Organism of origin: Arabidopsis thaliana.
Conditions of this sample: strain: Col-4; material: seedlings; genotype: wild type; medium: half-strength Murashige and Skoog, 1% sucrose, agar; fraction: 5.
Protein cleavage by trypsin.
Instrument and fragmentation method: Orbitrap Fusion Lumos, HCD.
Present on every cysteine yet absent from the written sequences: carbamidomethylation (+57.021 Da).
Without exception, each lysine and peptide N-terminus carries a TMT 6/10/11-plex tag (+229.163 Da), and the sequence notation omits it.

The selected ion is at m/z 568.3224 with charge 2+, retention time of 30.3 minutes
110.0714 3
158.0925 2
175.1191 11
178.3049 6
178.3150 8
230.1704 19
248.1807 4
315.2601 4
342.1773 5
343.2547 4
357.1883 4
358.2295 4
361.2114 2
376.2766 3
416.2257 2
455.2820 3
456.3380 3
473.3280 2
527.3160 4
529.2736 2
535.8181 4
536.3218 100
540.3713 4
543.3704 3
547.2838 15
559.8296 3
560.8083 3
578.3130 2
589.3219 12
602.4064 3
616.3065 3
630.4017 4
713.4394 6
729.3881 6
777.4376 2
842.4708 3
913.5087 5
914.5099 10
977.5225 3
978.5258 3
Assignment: LLSSM[Oxidation]PSR
ID confidence: high, 90%
Other contenders: -
Mods: oxidation on M5 | Elemental formula: C45[13C]4H87N12[15N]O15S | Monoisotopic mass: 1134.6270 Da | Mass error: +2.9 ppm | Bonds covered: 6 of 7 | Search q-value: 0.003 | Observed mass: 1134.630 Da | Order taken from the database: P6-S7
Fragment ions: {"158.0925": "y1-NH3", "175.1191": "y1", "230.1704": "tag ion", "315.2601": "a1", "342.1773": "y3-NH3", "343.2547": "b1", "456.3380": "b2", "529.2736": "y5-CH4SO", "536.3218": "prec-CH4SO^2", "543.3704": "b3", "602.4064": "a4", "616.3065": "y6-CH4SO", "630.4017": "b4", "713.4394": "b5-CH4SO", "729.3881": "y7-CH4SO", "777.4376": "b5"}